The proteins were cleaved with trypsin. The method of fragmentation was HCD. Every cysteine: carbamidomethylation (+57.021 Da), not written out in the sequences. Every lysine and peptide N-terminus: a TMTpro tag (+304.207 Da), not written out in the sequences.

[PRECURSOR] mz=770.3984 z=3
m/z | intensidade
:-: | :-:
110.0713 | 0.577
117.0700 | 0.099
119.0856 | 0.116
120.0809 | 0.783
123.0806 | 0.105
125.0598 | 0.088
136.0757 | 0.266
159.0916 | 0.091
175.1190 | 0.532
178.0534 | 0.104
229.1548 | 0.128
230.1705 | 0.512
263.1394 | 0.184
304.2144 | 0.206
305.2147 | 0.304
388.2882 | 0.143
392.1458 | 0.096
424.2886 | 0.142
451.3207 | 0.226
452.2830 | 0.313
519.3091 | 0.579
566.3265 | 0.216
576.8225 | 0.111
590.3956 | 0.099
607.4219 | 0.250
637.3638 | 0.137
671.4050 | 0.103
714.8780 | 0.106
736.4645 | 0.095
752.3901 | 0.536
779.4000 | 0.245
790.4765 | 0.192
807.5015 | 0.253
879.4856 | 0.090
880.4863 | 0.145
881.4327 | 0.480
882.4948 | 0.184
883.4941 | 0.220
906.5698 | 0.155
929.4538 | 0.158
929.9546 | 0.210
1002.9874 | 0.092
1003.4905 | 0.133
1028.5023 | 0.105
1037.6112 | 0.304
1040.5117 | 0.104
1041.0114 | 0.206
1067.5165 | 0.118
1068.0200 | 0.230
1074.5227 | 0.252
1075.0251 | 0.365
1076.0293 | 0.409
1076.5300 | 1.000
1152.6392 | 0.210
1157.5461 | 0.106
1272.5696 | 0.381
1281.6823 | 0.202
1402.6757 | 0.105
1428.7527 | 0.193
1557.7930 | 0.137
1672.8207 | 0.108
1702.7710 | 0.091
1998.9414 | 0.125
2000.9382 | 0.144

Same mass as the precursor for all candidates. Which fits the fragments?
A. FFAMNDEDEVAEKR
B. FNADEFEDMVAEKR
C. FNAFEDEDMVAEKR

Candidate B: FNADEFEDMVAEKR. b and y ions matched: 10 for A, 26 for B and 21 for C.

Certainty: secure
Peak annotations: y1 at 175.1190 | y2 at 607.4219 | y2^2 at 304.2144 | y3 at 736.4645 | y4 at 807.5015 | y5 at 906.5698 | y6 at 1037.6112 | y6^2 at 519.3091 | y7 at 1152.6392 | y7^2 at 576.8225 | y8 at 1281.6823 | y9 at 1428.7527 | y9^2 at 714.8780 | y10 at 1557.7930 | y10^2 at 779.4000 | y11 at 1672.8207 | y13^2 at 929.4538 | b1 at 452.2830 | b2 at 566.3265 | b3 at 637.3638 | b4 at 752.3901 | b5 at 881.4327 | b6 at 1028.5023 | b7 at 1157.5461 | b8 at 1272.5696 | b12 at 1702.7710 | y2-17 at 590.3956 | y4-17 at 790.4765 | a1 at 424.2886 | internal DEF at 392.1458 | imm. F at 120.0809 | tag ion at 305.2147 | y13^2 iso1 at 929.9546